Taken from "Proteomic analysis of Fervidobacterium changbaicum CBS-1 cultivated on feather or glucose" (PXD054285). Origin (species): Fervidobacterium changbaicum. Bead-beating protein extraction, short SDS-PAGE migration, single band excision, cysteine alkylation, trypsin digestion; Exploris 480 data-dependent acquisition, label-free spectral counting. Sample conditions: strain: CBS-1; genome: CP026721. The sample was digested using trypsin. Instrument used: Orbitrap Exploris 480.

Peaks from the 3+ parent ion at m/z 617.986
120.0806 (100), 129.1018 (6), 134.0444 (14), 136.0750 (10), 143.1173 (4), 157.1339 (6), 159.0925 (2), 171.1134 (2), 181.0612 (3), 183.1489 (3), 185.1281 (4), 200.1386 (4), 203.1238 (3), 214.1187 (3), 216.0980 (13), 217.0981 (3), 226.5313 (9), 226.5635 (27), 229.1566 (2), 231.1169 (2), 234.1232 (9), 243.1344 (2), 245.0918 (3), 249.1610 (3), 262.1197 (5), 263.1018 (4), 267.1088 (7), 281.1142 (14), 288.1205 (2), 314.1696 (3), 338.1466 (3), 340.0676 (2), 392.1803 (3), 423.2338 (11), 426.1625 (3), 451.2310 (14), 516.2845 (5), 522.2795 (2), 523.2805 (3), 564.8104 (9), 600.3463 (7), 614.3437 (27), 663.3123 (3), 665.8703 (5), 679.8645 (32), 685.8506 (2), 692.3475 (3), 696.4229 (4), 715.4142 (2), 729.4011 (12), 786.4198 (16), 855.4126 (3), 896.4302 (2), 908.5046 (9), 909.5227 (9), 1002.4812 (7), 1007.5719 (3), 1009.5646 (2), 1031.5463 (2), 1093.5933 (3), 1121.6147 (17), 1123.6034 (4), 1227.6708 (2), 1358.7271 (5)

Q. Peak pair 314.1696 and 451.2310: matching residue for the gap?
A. The separation is 137.0614, consistent with histidine (H) at residue mass 137.0589.

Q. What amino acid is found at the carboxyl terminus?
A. Aspartate, symbol D.

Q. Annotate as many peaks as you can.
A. 120.0806 immonium F; 134.0444 y1; 157.1339 a2; 185.1281 b2; 214.1187 VN internal; 231.1169 VM internal; 234.1232 NF-CO internal; 262.1197 NF internal; 263.1018 y2-H2O; 267.1088 EH internal; 281.1142 y2; 314.1696 b3; 338.1466 AEH internal; 423.2338 a4; 451.2310 b4; 516.2845 b9²⁺; 564.8104 b10²⁺; 614.3437 b11²⁺; 663.3123 b6; 679.8645 b12²⁺; 692.3475 y12-H2O²⁺; 729.4011 b13²⁺; 786.4198 b14²⁺; 1031.5463 b9; 1227.6708 b11; 1358.7271 b12

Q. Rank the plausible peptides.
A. IAEHPDVRLPVMVNFD, very strong, 99%

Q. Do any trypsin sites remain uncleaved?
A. Uncut after R8; total 1.